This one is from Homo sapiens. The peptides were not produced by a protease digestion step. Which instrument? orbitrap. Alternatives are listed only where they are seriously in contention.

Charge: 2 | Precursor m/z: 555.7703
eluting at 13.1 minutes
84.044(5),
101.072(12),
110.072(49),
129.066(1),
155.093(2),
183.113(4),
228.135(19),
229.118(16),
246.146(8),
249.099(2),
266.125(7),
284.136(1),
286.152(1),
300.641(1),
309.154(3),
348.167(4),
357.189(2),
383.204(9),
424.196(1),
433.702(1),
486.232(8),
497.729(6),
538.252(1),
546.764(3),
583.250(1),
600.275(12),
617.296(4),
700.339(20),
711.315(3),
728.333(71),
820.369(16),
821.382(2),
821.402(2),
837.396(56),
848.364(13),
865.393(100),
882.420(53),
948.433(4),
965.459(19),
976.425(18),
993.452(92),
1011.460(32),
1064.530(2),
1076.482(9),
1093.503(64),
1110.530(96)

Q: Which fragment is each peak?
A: 84.044 is immonium E-H2O, 101.072 is immonium Q, 110.072 is immonium H, 228.135 is y2-H2O, 229.118 is y2-NH3, 246.146 is y2, 266.125 is int QH, 286.152 is b2, 300.641 is b5²⁺, 357.189 is b3, 383.204 is y3, 424.196 is b7-H2O²⁺, 486.232 is b4, 546.764 is precursor-H2O²⁺, 583.250 is b5-NH3, 600.275 is b5, 700.339 is a6, 728.333 is b6, 837.396 is a7, 848.364 is b7-NH3, 865.393 is b7, 965.459 is a8, 976.425 is b8-NH3, 993.452 is b8, 1110.530 is precursor

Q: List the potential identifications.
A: {"REAENQHQV": "very strong, 99%"}

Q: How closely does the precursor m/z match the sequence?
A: The m/z calculates to 555.7680, so the error is +4.2 ppm.